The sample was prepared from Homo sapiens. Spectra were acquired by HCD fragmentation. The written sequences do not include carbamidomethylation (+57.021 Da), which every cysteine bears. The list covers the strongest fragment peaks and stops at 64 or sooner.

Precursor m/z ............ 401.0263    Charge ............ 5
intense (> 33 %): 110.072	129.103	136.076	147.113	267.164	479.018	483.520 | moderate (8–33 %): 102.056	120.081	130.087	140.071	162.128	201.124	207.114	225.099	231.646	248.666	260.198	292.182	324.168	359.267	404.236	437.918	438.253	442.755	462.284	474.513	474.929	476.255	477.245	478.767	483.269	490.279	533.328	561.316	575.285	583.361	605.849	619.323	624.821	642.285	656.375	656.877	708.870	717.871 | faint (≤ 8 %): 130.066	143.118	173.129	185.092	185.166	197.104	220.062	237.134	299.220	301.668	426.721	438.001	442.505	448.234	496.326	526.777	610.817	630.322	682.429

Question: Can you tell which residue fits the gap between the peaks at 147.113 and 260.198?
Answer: Gap 113.085: leucine or isoleucine (L/I), residue mass 113.084.

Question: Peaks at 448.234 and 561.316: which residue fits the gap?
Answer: The observed gap, 113.082, agrees with the residue mass of leucine or isoleucine (L/I), 113.084.

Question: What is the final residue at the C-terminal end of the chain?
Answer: It is lysine (K).

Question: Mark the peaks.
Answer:
- y1 +K, 147.11
- y2 +I, 260.20
- y3 +V, 359.27
- y4 +H, 496.33
- y4^2, 248.67
- y5 +S, 583.36
- y5^2, 292.18
- y6 +V, 682.43
- y11^2, 605.85
- y11^3, 404.24
- y12^2 +T, 656.38
- y12^3, 437.92
- b4, 448.23
- b5 +L, 561.32
- y1-H2O, 129.10
- y1-NH3, 130.09
- a2, 207.11
- int VSH, 324.17
- int YRGL, 490.28
- E immonium, 102.06
- H immonium, 110.07
- Y immonium, 136.08
- y12^2+i, 656.88

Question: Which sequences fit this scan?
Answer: AYRGLETGSREVVSHVIK (almost certain, 99%)

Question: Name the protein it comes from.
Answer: 4-hydroxyphenylpyruvate dioxygenase (HPD, P32754), residues 46 to 63.

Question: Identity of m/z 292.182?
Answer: For m/z 292.182, the assignment is y5^2: the last 5 residues (SHVIK), charge 2+.

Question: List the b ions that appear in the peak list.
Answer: b4 and b5.